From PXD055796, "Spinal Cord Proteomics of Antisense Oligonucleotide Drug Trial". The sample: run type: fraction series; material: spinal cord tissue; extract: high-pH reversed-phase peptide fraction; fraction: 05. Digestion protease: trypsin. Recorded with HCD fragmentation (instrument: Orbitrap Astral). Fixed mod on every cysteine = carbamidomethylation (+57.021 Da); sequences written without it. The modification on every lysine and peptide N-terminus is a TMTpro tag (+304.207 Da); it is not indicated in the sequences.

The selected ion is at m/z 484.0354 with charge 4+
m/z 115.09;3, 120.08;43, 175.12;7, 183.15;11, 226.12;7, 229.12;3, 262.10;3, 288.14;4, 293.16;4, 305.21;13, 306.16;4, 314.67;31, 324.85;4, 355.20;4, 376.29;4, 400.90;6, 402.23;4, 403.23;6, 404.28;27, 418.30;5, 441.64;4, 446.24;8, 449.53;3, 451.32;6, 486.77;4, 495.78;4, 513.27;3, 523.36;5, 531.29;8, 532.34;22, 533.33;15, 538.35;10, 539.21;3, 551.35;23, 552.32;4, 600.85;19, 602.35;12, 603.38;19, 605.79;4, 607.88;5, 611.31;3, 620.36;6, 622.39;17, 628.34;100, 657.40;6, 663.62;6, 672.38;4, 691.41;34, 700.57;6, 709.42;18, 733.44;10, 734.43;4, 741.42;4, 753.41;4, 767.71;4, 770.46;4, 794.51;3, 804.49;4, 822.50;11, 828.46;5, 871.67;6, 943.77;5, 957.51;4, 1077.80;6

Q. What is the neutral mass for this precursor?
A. That works out to 1932.112 Da: (m/z − 1.00728) × 4.

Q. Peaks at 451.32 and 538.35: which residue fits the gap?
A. A gap of 87.03 fits serine (S), residue mass 87.03.

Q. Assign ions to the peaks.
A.
mz,ion
451.32,y1
538.35,y2
446.24,y5^2
495.78,y6^2
552.32,y7^2
600.85,y8^2
400.90,y8^3
657.40,y9^2
418.30,b1
533.33,b2
620.36,b3
733.44,b4
486.77,y6-H2O^2
602.35,b3-H2O
305.21,intact tag

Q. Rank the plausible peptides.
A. LDSLPLVDTHSK
Est. probability: 0.99

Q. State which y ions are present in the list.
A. y1, y2, y5, y6, y7, y8 and y9.

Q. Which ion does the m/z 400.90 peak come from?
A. m/z 400.90: y8^3, the last 8 residues (PLVDTHSK), charge 3+.

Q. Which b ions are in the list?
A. b1, b2, b3 and b4.

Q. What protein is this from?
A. Vimentin (VIM, P08670), residues 428 to 439.